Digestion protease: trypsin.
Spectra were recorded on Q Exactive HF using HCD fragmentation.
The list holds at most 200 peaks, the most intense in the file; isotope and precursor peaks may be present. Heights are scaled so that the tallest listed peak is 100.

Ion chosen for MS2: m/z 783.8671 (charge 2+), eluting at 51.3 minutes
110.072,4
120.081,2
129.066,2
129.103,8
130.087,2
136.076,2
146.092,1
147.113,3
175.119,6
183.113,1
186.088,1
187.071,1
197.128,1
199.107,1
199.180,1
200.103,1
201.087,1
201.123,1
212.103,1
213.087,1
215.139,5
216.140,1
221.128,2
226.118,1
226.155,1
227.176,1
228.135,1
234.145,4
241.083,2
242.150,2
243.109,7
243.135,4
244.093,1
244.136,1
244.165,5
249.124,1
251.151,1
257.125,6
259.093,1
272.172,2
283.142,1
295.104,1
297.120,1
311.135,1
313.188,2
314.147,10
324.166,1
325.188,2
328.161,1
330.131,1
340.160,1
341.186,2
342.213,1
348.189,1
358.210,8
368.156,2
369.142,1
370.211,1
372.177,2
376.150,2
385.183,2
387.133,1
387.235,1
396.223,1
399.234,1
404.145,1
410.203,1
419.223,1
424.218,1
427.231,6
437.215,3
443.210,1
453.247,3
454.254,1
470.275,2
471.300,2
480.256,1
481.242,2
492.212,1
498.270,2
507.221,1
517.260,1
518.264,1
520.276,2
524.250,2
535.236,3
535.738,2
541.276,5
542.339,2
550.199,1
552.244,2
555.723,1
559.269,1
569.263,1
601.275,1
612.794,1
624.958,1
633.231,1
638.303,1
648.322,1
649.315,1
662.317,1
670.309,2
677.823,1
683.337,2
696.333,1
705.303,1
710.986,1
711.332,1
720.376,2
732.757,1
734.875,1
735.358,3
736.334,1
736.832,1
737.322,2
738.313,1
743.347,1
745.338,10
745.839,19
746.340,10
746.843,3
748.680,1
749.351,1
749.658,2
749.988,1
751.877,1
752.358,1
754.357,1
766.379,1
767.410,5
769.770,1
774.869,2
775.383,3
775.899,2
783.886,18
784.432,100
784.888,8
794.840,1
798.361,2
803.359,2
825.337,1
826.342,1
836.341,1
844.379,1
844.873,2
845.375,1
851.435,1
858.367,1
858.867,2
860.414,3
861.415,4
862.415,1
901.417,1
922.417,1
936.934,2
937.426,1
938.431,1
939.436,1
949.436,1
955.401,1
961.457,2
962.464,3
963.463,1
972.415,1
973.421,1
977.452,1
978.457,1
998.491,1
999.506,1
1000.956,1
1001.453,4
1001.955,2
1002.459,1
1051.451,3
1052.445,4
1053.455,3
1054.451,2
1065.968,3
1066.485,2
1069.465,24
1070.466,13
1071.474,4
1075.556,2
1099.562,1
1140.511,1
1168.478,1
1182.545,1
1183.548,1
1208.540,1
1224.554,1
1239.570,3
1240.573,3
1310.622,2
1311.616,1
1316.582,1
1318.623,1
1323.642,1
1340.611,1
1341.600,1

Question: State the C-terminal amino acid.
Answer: K (lysine).

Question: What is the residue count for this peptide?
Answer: It has 15 residues.

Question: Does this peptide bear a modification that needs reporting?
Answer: Yep: propionamide on C8.

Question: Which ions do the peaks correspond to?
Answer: 1069.47: y9; 1070.47: y9 isotope; 314.15: int GQAG; 129.10: y1-H2O; 257.13: b3; 1071.47: y9 2nd isotope; 234.15: y2; 1052.45: y9-NH3; 1239.57: y11; 147.11: y1; 1051.45: y9-H2O; 1053.46: y9-NH3 isotope; 535.24: y9++; 1240.57: y11 isotope; 520.28: y5; 136.08: Y immonium; 774.87: p-H2O++; 498.27: b6; 129.07: b2; 470.28: a6; 242.15: int AGL; 1054.45: y9-NH3 2nd isotope; 385.18: b5; 683.34: y6; 481.24: b6-NH3; 1310.62: y12; 130.09: y1-NH3; 368.16: b5-NH3; 535.74: y9++ isotope; 798.36: y7; 419.22: y4; 972.42: y8; 1311.62: y12 isotope; 1182.55: y10; 387.13: int PC[Propionamide]D; 328.16: b4; 711.33: y13-NH3++; 480.26: b6-H2O; 311.14: b4-NH3; 955.40: y8-NH3; 1183.55: y10 isotope; 1316.58: b13-NH3; 550.20: int PC[Propionamide]DY; 370.21: int QAGL; 348.19: y3; 973.42: y8 isotope

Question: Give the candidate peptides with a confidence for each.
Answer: AGQAGLPC[Propionamide]DYTANSK
Confidence in the match: 90%

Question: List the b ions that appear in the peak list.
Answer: b2, b3, b4, b5 and b6.

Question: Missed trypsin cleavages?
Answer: None.

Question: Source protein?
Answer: Major centromere autoantigen B (CENPB, P07199), residues 252 to 266.

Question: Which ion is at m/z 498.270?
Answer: At m/z 498.270: b6, corresponding to the first 6 residues (AGQAGL), charge 1+.